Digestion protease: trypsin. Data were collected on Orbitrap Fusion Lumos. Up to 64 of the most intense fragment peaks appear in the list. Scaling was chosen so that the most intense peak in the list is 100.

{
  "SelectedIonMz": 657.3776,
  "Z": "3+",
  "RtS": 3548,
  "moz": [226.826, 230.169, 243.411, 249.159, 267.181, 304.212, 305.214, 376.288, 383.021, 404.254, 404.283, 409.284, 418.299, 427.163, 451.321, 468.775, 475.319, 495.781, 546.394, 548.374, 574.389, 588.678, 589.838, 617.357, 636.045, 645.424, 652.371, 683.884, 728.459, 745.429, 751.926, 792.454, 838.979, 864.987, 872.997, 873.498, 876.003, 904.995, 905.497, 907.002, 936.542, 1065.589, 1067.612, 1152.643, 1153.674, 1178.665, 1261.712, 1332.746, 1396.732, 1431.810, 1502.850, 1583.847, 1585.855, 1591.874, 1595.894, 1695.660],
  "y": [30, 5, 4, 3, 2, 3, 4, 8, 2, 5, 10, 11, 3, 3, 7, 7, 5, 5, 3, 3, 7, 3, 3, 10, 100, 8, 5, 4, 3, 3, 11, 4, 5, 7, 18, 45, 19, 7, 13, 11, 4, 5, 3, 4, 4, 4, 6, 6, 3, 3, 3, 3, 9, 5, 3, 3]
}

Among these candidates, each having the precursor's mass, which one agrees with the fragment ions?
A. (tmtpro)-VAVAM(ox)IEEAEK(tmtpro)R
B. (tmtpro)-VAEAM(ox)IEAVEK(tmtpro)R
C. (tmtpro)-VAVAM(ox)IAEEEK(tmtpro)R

Option: A; peptide: (tmtpro)-VAVAM(ox)IEEAEK(tmtpro)R. Ion types: b and y; matched: 13 for A, 4 for B and 10 for C.

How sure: high
Identified fragments:
y2++: 304.21
tag ion: 305.21
a1+: 376.29
y4++: 404.25
b1+: 404.28
y5++: 468.78
b2+: 475.32
a3+: 546.39
b3+: 574.39
y7++: 589.84
prec-CH4SO+++: 636.05
b4+: 645.42
b5-CH4SO+: 728.46
b5+: 792.45
y5+: 936.54
y6+: 1065.59
y7+: 1178.67
y8-CH4SO+: 1261.71
y9-CH4SO+: 1332.75
y9+: 1396.73
y10-CH4SO+: 1431.81
y11-CH4SO+: 1502.85